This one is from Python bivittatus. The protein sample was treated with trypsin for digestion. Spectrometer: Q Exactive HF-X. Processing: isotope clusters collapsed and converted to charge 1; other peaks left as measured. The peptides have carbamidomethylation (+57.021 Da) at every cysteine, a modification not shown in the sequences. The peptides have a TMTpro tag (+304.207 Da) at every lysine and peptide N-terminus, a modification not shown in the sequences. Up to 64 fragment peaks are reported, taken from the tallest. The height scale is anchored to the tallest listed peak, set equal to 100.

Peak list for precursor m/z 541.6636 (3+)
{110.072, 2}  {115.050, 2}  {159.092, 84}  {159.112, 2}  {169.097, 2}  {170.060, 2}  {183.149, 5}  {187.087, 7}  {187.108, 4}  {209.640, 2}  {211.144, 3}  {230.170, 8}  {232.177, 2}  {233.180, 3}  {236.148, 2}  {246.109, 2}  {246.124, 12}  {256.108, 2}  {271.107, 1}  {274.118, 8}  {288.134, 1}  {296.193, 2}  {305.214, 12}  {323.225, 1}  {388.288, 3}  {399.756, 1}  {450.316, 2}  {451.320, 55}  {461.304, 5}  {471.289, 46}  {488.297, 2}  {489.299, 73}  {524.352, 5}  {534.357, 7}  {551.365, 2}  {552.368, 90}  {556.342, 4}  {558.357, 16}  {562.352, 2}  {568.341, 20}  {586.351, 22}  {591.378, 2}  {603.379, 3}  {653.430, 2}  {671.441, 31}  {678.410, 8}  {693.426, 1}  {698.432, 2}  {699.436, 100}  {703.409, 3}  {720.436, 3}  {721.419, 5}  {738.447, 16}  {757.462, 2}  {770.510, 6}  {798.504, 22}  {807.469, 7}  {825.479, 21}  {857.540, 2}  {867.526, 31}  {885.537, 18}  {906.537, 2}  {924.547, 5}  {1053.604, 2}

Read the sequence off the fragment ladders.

The uncharged mass of the precursor at m/z 541.6636 (3+) is 1621.969 Da.

y series (read from the C-terminus; start 19.018, water plus a proton):
y1 451.320: +432.302 = K(+304.21)
y2 552.368: +101.048 = T
y3 738.447: +186.079 = W
y4 825.479: +87.032 = S
y5 924.547: +99.068 = V
What remains between the final y ion and the whole peptide (MH+)? 698.43 = an unread stretch

The b-ion series, read from the N-terminus, with a start of 1.007 (one proton):
b2 489.299: +488.292 = a gap that could be P + S, after taking off the terminal +304.21
b3 586.351: +97.052 = P
b4 699.436: +113.085 = L/I
b5 798.504: +99.068 = V
b6 885.537: +87.033 = S
Beyond the last b ion, up to the whole peptide (MH+, less water): 719.43 = an unread stretch

Result: {488.292}PLVSWTK, incomplete where a mass is shown. Mass does not tell L from I, so L stands for either.

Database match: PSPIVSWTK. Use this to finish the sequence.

488.292 = [TMTpro]-PS (calculated 488.292)
Peptide mass: 1621.969 Da (calculated).

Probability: 99%
Peak identities:
159.092,imm W
159.112,int(VS-CO)
169.097,int(VS-H2O)
183.149,int(PI-CO)
187.108,int(VS)
211.144,int(PI)
246.124,int(SW-CO)
256.108,int(SW-H2O)
274.118,int(SW)
288.134,int(WT)
305.214,cleaved tag
451.320,y(1)
461.304,a(2)
471.289,b(2)-H2O
489.299,b(2)
534.357,y(2)-H2O
552.368,y(2)
558.357,a(3)
568.341,b(3)-H2O
586.351,b(3)
671.441,a(4)
699.436,b(4)
720.436,y(3)-H2O
721.419,y(3)-NH3
738.447,y(3)
770.510,a(5)
798.504,b(5)
807.469,y(4)-H2O
825.479,y(4)
857.540,a(6)
867.526,b(6)-H2O
885.537,b(6)
906.537,y(5)-H2O
924.547,y(5)
1053.604,b(7)-H2O